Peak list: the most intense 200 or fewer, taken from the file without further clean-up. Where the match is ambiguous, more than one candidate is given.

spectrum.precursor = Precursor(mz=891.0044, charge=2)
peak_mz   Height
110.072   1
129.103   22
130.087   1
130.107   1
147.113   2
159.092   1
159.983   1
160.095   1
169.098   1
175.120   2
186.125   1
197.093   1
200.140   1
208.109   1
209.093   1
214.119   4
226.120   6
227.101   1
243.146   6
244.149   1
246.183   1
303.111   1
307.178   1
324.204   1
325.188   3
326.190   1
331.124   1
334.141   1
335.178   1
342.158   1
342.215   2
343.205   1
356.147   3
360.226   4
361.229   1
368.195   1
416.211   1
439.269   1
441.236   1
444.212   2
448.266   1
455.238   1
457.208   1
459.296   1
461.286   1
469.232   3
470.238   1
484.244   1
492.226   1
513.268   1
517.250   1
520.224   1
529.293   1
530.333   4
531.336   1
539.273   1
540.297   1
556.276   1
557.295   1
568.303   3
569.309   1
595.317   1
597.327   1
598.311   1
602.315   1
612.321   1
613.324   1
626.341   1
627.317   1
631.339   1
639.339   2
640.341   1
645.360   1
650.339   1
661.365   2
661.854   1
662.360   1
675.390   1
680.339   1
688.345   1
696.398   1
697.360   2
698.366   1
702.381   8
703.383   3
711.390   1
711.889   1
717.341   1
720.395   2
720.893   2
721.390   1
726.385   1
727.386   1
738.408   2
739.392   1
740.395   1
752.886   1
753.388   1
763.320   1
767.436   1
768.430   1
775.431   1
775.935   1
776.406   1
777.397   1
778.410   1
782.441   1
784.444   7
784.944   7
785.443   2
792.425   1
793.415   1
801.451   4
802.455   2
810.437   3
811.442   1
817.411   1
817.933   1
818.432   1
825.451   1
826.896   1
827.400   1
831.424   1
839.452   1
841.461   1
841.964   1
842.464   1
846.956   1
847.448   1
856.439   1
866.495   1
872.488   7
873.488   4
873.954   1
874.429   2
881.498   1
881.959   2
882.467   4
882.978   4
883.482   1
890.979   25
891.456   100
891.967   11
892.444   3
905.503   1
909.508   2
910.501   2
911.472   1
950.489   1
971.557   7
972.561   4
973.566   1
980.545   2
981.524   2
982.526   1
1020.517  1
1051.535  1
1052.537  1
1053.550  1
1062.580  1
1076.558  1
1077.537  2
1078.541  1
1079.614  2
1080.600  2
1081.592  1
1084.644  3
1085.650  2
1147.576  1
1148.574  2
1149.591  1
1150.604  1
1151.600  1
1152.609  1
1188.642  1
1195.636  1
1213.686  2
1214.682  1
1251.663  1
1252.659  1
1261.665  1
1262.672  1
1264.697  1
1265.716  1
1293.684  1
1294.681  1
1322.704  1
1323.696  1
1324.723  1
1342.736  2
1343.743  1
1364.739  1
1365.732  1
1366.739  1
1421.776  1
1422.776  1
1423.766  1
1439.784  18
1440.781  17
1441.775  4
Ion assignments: 147.113 -> y1; 246.183 -> y2; 360.226 -> y3; 459.296 -> y4; 530.333 -> y5; 645.360 -> y6; 702.381 -> y7; 801.451 -> y8; 872.488 -> y9; 971.557 -> y10; 1084.644 -> y11; 1213.686 -> y12; 1342.736 -> y13; 1439.784 -> y14; 720.395 -> y14^2; 784.444 -> y15^2; 841.461 -> y16^2; 214.119 -> b2; 342.215 -> b3; 439.269 -> b4; 697.360 -> b6; 810.437 -> b7; 909.508 -> b8; 980.545 -> b9; 1079.614 -> b10; 1251.663 -> b12; 626.341 -> b12^2; 1322.704 -> b13; 661.854 -> b13^2; 1421.776 -> b14; 711.390 -> b14^2; 129.103 -> y1-H2O; 130.087 -> y1-NH3; 1324.723 -> y13-H2O; 775.431 -> y15-H2O^2; 775.935 -> y15-NH3^2; 197.093 -> b2-NH3; 324.204 -> b3-H2O; 325.188 -> b3-NH3; 792.425 -> b7-H2O; 793.415 -> b7-NH3; 1062.580 -> b10-NH3; 186.125 -> a2; 782.441 -> a7; 243.146 -> internal-NK; 356.147 -> internal-PEE; 469.232 -> internal-PEEI; 484.244 -> internal-KPEE; 568.303 -> internal-PEEIV; 639.339 -> internal-PEEIVA; 130.107 -> y1-H2O+i; 244.149 -> internal-NK+i; 326.190 -> b3-NH3+i; 361.229 -> y3+i; 470.238 -> internal-PEEI+i; 531.336 -> y5+i; 569.309 -> internal-PEEIV+i; 640.341 -> internal-PEEIVA+i; 662.360 -> b13^2+i; 698.366 -> b6+i; 703.383 -> y7+i; 711.889 -> b14^2+i; 720.893 -> y14^2+i; 721.390 -> y14^2+2i; 784.944 -> y15^2+i; 785.443 -> y15^2+2i; 802.455 -> y8+i; 811.442 -> b7+i; 841.964 -> y16^2+i; 842.464 -> y16^2+2i; 873.488 -> y9+i; 972.561 -> y10+i; 973.566 -> y10+2i; 1085.650 -> y11+i; 1214.682 -> y12+i; 1252.659 -> b12+i; 1323.696 -> b13+i; 1343.743 -> y13+i; 1422.776 -> b14+i; 1440.781 -> y14+i; 1441.775 -> y14+2i
Peptide matches: {"VNKPEEIVAVGDAVNVK": "99%"}
Modified residues: none
Formula: C78H133N21O26
Calculated monoisotopic mass: 1779.9731 Da
Intensity explained: 47%
Cleavages seen: 16 of 16
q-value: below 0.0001
Species: Nitratidesulfovibrio vulgaris
Stretches of unproven order: none
Probably co-isolated: GMNITIVTTATTDKEGK/2 at m/z 890.47, with 303.111 -> b3; 517.250 -> b5; 950.489 -> y9; 1051.535 -> y10; 1150.604 -> y11; 1364.739 -> y13

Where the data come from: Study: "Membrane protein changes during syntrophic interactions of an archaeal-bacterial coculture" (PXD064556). The study covers Nitratidesulfovibrio vulgaris str. Hildenborough and Methanococcus maripaludis S2. Sample details: material: whole cells; medium: CCMA medium, anaerobic, 37 °C; time: stationary phase. Protease used: trypsin. Mass spectrometer Orbitrap Exploris 480, fragmentation HCD.